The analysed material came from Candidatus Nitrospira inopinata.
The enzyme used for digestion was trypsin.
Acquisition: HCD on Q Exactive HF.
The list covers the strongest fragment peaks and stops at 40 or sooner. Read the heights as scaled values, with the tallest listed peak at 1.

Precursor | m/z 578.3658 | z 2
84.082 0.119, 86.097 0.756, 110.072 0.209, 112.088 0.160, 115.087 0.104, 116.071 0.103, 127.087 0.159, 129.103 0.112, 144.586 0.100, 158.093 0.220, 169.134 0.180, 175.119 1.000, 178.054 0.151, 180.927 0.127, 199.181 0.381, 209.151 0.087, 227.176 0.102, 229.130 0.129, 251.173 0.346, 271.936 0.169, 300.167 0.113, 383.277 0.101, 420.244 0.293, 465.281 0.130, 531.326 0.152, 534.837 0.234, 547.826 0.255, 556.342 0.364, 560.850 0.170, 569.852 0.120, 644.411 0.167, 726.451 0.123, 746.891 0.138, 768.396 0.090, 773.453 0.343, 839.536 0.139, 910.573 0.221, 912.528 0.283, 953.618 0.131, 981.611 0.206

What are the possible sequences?
LIRELTIAAR
Probability: 0.99
Other contenders: none found

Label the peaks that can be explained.
86.097 is Imm-L/I, 112.088 is Imm-R-17, 158.093 is y1-17, 175.119 is y1, 199.181 is a2, 227.176 is b2, 229.130 is y2-17, 300.167 is y3-17, 383.277 is b3, 465.281 is y8(2+), 531.326 is y5, 569.852 is precursor-17(2+), 644.411 is y6, 726.451 is b6, 773.453 is y7, 839.536 is b7, 910.573 is b8, 912.528 is y8-17, 953.618 is a9, 981.611 is b9

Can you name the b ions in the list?
b2, b3, b6, b7, b8 and b9.